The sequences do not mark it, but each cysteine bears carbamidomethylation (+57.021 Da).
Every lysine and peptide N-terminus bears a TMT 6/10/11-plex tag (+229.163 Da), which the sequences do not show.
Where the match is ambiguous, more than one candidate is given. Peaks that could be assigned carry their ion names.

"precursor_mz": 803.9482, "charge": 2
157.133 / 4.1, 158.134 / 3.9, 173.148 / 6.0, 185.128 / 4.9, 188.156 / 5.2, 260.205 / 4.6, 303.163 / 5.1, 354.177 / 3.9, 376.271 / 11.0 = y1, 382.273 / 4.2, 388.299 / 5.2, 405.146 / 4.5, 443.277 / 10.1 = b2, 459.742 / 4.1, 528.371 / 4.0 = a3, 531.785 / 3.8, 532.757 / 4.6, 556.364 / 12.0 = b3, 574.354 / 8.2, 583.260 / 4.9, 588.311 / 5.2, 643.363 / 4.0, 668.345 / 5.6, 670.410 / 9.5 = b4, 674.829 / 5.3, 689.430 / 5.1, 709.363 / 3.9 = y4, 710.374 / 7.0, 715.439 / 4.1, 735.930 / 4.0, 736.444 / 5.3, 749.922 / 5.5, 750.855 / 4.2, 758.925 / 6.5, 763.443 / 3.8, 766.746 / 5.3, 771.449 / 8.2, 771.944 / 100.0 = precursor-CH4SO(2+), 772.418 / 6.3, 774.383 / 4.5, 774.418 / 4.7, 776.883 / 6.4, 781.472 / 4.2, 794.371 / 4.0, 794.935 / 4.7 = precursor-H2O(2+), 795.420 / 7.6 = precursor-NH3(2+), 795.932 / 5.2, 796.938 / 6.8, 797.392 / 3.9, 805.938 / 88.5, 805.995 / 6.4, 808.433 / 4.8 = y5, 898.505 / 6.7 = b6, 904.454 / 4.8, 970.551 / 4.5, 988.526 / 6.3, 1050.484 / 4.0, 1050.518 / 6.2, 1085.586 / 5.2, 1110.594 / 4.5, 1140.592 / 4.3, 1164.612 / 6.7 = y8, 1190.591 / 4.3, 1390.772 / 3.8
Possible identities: {"NVINEVADM(ox)K": "99%"}
Mods: oxidation on M9
Precursor mass error: +1.0 ppm
Matched intensity: 34%
Bonds covered: 6 of 9
Neutral mass: 1605.882 Da
Order not shown by the fragments: N1-V2, A7-M9

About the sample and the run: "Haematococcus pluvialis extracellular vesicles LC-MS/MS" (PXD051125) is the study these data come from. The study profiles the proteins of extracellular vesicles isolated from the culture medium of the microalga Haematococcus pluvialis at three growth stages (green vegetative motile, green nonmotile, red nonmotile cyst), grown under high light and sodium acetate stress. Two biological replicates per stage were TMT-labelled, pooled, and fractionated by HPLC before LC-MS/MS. Sample conditions: organism: Haematococcus pluvialis; material: extracellular vesicles from culture medium; treatment: high light (350 µmol/m2/s) and sodium acetate (45 mM) stress; extract: exosome protein extraction kit, tryptic peptides; method: TMT labelling, HPLC fractionation, LC-MS/MS. Peptides were produced with trypsin as the protease.